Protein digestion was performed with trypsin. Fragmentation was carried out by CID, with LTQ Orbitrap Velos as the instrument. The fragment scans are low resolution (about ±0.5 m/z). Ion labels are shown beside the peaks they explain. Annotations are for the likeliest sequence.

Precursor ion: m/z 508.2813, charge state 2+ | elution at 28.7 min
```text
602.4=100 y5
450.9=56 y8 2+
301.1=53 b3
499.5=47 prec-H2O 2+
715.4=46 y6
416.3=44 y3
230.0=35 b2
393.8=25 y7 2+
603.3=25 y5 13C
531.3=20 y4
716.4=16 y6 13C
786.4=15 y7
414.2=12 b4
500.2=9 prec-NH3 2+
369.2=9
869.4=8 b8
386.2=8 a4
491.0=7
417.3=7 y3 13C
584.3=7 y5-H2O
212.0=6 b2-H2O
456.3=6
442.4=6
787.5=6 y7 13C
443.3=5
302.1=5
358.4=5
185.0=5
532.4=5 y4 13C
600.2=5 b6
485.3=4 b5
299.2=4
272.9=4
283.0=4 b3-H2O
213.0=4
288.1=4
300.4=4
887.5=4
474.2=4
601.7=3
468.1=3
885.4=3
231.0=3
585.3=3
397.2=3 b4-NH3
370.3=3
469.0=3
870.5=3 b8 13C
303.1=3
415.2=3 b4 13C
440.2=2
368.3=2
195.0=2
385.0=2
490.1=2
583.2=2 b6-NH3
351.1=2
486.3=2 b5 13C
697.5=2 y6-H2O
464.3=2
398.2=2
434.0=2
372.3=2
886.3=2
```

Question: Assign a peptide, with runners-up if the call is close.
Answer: DNAIADLRK
Assignment confidence: near certain